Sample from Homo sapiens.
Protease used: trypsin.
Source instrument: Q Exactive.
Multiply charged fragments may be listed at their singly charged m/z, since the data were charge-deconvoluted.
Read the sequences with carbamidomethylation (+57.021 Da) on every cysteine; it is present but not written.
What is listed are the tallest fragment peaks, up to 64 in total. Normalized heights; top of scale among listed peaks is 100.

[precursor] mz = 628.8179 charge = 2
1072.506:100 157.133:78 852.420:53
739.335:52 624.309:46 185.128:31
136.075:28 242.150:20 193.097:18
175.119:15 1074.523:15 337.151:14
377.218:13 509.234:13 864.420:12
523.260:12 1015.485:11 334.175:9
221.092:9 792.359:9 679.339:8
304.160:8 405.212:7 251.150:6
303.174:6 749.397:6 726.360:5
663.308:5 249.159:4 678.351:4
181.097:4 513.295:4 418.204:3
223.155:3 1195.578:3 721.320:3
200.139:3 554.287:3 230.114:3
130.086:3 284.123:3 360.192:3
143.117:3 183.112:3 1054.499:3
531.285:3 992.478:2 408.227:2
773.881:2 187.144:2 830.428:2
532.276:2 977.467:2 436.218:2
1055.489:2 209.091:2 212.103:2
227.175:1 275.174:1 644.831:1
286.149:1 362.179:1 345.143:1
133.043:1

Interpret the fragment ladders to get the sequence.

Precursor m/z 628.8179, charge 2+, neutral mass 1255.621 Da.

y ions read from the C-terminal end; the starting point is water plus a proton (19.018):
y1 175.119: +156.101 = R
y2 303.174: +128.055 = Q
y4 523.260: +220.086 = tentatively G + Y, order unknown
y5 624.309: +101.049 = T
y6 739.335: +115.026 = a gap consistent with D
y7 852.420: +113.085 = L/I
y8 1015.485: +163.065 = Y
y9 1072.506: +57.021 = G
Final y -> MH+: 184.12 = tentatively A + L/I, order unknown

b series, read from the N-terminus, starting from a proton (1.007):
b2 185.128: +184.121 = tentatively A + L/I, order unknown
b3 242.150: +57.022 = G
b4 405.212: +163.062 = Y

What the steps support is <gap 184.121>GYL<gap 115.026>T<gap 220.086>QR; they leave the rest open. Mass does not tell L from I, so L stands for either.

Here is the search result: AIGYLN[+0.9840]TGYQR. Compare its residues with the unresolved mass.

184.121 = AI (calculated 184.121)
115.026 = N[+0.9840] (calculated 115.027)
220.086 = GY (calculated 220.085)
The whole peptide comes to 1255.620 Da, against 1255.621 measured.

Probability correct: 99%
Fragment annotation: imm. Y at 136.08, a2 at 157.13, y1 at 175.12, b2 at 185.13, GY-CO internal at 193.10, GY internal at 221.09, b3 at 242.15, y2-NH3 at 286.15, y2 at 303.17, IGY internal at 334.18, a4 at 377.22, b4 at 405.21, y7-NH3++ at 418.20, y4 at 523.26, y5 at 624.31, y6-H2O at 721.32, y6 at 739.34, y7 at 852.42, y8 at 1015.49, y9-H2O at 1054.50, y9 at 1072.51